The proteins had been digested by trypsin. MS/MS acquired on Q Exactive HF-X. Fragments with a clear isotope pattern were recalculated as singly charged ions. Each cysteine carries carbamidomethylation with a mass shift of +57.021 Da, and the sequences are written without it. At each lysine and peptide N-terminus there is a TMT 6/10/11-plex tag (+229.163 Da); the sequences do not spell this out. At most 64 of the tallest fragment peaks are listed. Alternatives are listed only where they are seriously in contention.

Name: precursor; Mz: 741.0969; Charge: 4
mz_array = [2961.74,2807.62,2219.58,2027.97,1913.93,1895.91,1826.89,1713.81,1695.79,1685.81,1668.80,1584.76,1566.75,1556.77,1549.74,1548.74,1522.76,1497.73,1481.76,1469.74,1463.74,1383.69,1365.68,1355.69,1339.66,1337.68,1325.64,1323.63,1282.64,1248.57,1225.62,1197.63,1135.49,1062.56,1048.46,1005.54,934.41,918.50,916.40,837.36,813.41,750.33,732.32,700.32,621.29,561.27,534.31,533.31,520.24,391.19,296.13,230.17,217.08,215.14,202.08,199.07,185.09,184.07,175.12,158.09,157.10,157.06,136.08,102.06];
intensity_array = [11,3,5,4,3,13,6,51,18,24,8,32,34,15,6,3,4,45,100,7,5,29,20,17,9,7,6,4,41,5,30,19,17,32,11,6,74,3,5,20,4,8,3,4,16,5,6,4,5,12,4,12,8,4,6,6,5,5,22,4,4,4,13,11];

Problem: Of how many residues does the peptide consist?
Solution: It contains 25 residues.

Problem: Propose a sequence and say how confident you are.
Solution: RGPNYTSGYGTNSELSNPSETESER
Confidence: 99%

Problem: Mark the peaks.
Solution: 934.41 y8, 1713.81 b14, 1497.73 b12, 1282.64 b10, 1566.75 b13-H2O, 1584.76 b13, 1062.56 b8, 1225.62 b9, 1383.69 b11, 1685.81 a14, 175.12 y1, 837.36 y7, 1365.68 b11-H2O, 1197.63 a9, 1695.79 b14-H2O, 1355.69 a11, 1135.49 y10, 621.29 y5, 1556.77 a13, 1895.91 b16-H2O, 136.08 immonium Y, 391.19 y3, 230.17 intact tag, 1048.46 y9, 102.06 immonium E, 217.08 int(SE), 750.33 y6, 1469.74 a12, 1005.54 b7, 199.07 int(SE-H2O), 202.08 int(NS), 1826.89 b15, 185.09 int(PS), 916.40 y8-H2O, 184.07 int(NS-H2O), 520.24 y4, 1248.57 y11, 157.10 int(PS-CO), 2027.97 b17, 158.09 y1-NH3, 918.50 b6, 732.32 y6-H2O, 1913.93 b16

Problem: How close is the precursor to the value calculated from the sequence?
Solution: The m/z calculates to 741.0969, so the error is -0.1 ppm.

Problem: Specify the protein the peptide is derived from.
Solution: RNA-binding protein FXR1 (FXR1, P51114), residues 391 to 415.

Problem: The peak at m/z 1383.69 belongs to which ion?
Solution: mz=1383.69; ion=b11; description=the first 11 residues (RGPNYTSGYGT), charge 1+